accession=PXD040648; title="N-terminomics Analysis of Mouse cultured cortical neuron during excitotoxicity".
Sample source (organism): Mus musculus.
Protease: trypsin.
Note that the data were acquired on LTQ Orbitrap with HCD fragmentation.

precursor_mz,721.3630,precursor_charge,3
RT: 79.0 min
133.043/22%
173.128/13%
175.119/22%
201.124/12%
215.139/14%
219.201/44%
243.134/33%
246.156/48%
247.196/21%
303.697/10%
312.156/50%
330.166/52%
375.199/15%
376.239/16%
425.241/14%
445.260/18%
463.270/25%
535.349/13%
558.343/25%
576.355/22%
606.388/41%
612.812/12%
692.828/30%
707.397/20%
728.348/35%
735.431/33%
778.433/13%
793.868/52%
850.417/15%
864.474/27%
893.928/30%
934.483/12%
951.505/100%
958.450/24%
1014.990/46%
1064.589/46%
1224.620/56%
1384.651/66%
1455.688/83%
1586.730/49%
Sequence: (+32.06)-TLESIMAC(+57.02)C(+57.02)LSEEAK(+32.06)EAR
Assignment confidence: high, 90%
Modifications: a deuterated dimethyl label on the N-terminus, carbamidomethylation on C8, carbamidomethylation on C9 and a deuterated dimethyl label on K15; Monoisotopic mass: 2161.0669 Da; Mass error: +0.1 ppm; Explained intensity: 99%; Cleavages seen: 17 of 17; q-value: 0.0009; From protein: Guanine nucleotide-binding protein G(q) subunit alpha (Gnaq, P21279); Position in protein: 2-19; Precursor neutral mass: 2161.067 Da
Assigned peaks:
m/z 951.51: y8
m/z 1455.69: y12
m/z 1384.65: y11
m/z 1224.62: y10
m/z 793.87: y13^2
m/z 330.17: int LES
m/z 312.16: int LES-H2O
m/z 1586.73: y13
m/z 246.16: y2
m/z 1064.59: y9
m/z 1014.99: y17^2
m/z 219.20: a2
m/z 606.39: y5
m/z 728.35: y12^2
m/z 735.43: y6
m/z 243.13: int LE
m/z 692.83: y11^2
m/z 893.93: y15^2
m/z 864.47: y7
m/z 558.34: b5-H2O
m/z 463.27: b4
m/z 958.45: y16^2
m/z 133.04: imm. C(cam)
m/z 175.12: y1
m/z 576.36: b5
m/z 247.20: b2
m/z 707.40: b6
m/z 445.26: b4-H2O
m/z 376.24: b3
m/z 375.20: y3
m/z 850.42: y14^2
m/z 215.14: int LE-CO
m/z 173.13: int SI-CO
m/z 535.35: y4
m/z 778.43: b7
m/z 612.81: y10^2
m/z 934.48: y8-NH3
m/z 201.12: int SI
m/z 303.70: y5^2